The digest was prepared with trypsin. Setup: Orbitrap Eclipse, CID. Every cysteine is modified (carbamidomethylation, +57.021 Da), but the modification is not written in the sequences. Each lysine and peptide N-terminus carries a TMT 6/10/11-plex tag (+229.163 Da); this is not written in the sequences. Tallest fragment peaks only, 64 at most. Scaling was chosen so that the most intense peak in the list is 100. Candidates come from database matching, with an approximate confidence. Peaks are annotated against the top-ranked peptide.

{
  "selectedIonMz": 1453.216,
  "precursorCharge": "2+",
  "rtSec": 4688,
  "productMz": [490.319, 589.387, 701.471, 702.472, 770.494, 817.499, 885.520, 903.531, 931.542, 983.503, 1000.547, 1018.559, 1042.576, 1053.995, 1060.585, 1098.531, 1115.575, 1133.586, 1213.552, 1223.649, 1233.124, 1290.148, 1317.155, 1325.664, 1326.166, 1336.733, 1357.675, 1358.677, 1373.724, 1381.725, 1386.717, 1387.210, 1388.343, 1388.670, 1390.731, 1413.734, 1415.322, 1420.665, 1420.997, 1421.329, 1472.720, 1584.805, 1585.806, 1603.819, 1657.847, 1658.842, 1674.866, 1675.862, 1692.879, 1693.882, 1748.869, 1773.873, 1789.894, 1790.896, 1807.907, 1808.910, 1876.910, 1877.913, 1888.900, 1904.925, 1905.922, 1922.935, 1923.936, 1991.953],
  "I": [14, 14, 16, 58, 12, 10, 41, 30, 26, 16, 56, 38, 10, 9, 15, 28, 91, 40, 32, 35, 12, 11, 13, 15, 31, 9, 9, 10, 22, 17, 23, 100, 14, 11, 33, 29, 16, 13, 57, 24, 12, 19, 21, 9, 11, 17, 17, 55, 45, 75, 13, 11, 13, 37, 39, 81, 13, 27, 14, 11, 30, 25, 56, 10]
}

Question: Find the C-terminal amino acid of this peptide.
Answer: Lysine (K)

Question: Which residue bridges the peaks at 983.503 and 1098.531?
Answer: Subtraction gives 115.028, which matches the residue mass of aspartate (D) (115.027).

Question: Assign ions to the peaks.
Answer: 490.32: y2 +NK; 589.39: y3 +V; 702.47: y4 +I; 817.50: y5 +D; 931.54: y6 +N; 1060.59: y7 +E; 1223.65: y8 +Y; 1336.73: y9 +I; 1692.88: y12 +QNN; 1807.91: y13 +D; 1922.94: y14 +D; 701.47: b2 +NK; 983.50: b4 +S(ph)D; 1098.53: b5 +D; 1213.55: b6 +D; 1042.58: y7-18; 1674.87: y12-18; 1675.86: y12-17; 1789.89: y13-18; 1904.93: y14-18; 1054.00: y16-98^2+; 770.49: b3-98; 885.52: b4-98; 1000.55: b5-98; 1115.58: b6-98; 1357.68: b8-98; 1584.81: b10-98; 1876.91: b12-98; 1358.68: b8-98 13C; 1585.81: b10-98 13C; 1693.88: y12 13C; 1808.91: y13 13C; 1877.91: b12-98 13C; 1923.94: y14 13C

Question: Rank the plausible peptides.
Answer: NKS(ph)DDDQNNIYENDIVNK
Confidence: confident

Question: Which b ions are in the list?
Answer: b2, b4, b5 and b6.